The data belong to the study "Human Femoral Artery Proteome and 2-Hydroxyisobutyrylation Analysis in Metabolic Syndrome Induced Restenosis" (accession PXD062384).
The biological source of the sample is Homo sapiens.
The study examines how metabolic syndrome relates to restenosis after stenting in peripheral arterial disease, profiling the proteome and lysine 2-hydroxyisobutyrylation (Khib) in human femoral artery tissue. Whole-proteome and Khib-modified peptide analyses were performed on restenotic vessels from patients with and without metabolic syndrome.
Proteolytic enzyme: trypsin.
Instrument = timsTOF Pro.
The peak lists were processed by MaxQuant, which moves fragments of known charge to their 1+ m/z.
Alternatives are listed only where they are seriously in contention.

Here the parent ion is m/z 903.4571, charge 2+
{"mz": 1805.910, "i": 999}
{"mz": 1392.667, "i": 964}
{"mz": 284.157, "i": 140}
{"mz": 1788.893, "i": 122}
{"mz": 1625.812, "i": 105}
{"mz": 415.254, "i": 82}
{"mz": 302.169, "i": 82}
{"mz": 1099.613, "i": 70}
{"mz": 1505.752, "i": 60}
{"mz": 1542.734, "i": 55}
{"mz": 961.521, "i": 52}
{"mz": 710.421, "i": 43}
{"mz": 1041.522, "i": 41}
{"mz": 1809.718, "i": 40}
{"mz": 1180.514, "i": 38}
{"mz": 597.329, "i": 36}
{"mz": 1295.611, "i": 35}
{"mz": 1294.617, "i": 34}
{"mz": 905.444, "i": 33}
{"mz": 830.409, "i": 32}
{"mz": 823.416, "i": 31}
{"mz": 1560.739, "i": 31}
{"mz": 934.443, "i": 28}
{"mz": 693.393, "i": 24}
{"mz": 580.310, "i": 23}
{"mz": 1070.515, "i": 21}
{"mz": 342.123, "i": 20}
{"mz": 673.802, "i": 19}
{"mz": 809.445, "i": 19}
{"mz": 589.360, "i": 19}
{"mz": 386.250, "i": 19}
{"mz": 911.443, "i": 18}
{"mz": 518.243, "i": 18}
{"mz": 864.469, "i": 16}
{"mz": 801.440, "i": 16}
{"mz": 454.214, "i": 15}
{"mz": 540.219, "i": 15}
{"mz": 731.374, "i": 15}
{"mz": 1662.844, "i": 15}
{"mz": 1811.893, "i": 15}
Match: VSLDVNHFAPDELTVK and a sodium ion in place of a proton (+21.982 Da), position not fixed by the fragments, tentative, 40%
Matched peaks: 589.360 is y5, 801.440 is y7 +PD, 934.443 is b8, 673.802 is b12^2, 1560.739 is b14 +LT, 830.409 is b15^2 +V, 1542.734 is b14-18, 1805.910 is p